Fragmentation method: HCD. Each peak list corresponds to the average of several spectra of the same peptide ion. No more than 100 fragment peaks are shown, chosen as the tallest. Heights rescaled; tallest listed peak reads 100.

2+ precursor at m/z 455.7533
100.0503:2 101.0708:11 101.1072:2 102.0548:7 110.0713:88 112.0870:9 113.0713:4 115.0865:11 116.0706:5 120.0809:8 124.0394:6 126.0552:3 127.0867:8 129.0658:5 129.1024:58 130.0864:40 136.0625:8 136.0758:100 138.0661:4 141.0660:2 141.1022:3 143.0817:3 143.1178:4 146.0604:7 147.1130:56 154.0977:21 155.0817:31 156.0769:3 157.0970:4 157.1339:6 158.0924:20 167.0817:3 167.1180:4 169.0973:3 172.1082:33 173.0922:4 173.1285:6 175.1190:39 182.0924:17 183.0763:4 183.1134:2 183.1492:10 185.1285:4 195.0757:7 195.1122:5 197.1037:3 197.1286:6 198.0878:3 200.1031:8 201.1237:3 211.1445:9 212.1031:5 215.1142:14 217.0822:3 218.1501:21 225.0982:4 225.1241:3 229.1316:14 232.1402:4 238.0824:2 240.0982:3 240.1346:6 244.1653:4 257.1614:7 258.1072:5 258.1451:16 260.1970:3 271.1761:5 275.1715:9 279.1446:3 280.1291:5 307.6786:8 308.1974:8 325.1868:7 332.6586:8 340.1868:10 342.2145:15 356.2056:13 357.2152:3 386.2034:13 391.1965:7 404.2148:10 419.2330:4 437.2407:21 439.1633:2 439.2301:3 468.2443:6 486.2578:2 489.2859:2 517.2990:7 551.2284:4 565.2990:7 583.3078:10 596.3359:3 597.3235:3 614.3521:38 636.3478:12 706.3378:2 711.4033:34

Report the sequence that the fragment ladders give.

Precursor record: m/z 455.7533 | charge 2+ | neutral mass 909.492 Da.

y fragments, read from the C-terminus, starting with one water and one proton (19.018):
y1 147.1130: +128.0952 = K
y2 275.1715: +128.0585 = Q
y3 404.2148: +129.0433 = E
y4 517.2990: +113.0842 = L/I
y5 614.3521: +97.0531 = P
y6 711.4033: +97.0512 = P
Step from the last y ion to MH+: 199.10 = a gap that fits A + Q (order open)

Combined: {199.10}PPLEQK. These steps give only the mass of each gap. Each L may be isoleucine.

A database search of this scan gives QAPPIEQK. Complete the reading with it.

199.10 Da is QA, whose residues add up to 199.096.
Calculated mass 909.492 Da; observed 909.492 Da.

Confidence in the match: almost certain, 99%
Labelled peaks: y1-H2O (129.1024), y1 (147.1130), y1-NH3 (130.0864), y5 (614.3521), y6 (711.4033), a2 (172.1082), int PPIE (437.2407), b2-H2O (182.0924), y2-NH3 (258.1451), y3-H2O (386.2034), y6++ (356.2056), a1 (101.0708), y3 (404.2148), int PIE (340.1868), y2 (275.1715), y5++ (307.6786), b2 (200.1031), int PPI (308.1974), y4 (517.2990), y2-H2O (257.1614), imm. E (102.0548), int PPIEQ (565.2990), int PIEQ (468.2443), b3-NH3 (280.1291), b2-NH3 (183.0763), b3-H2O (279.1446), y5-NH3 (597.3235), y5-H2O (596.3359), b5-H2O (489.2859), imm. K (101.1072)